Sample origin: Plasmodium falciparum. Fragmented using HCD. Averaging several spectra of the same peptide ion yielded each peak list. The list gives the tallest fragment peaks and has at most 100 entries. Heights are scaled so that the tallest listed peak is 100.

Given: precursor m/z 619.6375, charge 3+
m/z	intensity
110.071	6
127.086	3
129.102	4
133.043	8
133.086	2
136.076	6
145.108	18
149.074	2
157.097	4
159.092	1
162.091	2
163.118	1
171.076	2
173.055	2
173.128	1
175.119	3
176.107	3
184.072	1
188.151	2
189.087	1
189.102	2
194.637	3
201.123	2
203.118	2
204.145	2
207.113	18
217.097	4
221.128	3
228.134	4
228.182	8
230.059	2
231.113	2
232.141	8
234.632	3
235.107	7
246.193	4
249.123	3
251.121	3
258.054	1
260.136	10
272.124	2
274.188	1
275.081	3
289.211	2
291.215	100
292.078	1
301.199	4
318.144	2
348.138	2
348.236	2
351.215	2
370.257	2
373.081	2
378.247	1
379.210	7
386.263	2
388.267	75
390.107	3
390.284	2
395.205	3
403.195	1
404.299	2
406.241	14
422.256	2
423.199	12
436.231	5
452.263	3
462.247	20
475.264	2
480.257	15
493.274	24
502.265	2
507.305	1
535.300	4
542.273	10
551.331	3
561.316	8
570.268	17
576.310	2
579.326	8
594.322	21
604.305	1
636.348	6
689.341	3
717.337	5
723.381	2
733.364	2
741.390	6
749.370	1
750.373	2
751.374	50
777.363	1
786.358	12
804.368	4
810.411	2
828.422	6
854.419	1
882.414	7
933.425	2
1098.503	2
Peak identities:
291.215: y(1) +K[+144.1021]
406.241: y(2) +D
493.274: y(3) +S
594.322: y(4) +T
741.390: y(5) +F
828.422: y(6) +S
232.141: b(1) +[+144.1021]-S
379.210: b(2) +F
480.257: b(3) +T
579.326: b(4) +V
636.348: b(5) +G
751.374: b(6) +D
882.414: b(7) +M
274.188: y(1)-NH3
475.264: y(3)-H2O
576.310: y(4)-H2O
723.381: y(5)-H2O
810.411: y(6)-H2O
462.247: b(3)-H2O
561.316: b(4)-H2O
733.364: b(6)-H2O
1098.503: b(9)-H2O
204.145: a(1)
351.215: a(2)
452.263: a(3)
551.331: a(4)
854.419: a(7)
129.102: int. VG-CO
157.097: int. VG
171.076: int. TS-H2O
173.055: int. GD
173.128: int. TV-CO
189.087: int. TS
201.123: int. TV
207.113: int. FS-CO
217.097: int. FS-H2O
221.128: int. FT-CO
231.113: int. FT-H2O
235.107: int. FS
249.123: int. FT
272.124: int. VGD
145.108: whole tag
Leading candidate: [+144.1021]-SFTVGDMFSFTSDK[+144.1021], probability 99%
Formula: C78[13C]6H125N17[15N]2O26S
Matched intensity: 59%
Cleavages seen: 13 of 13
Order not shown by the fragments: none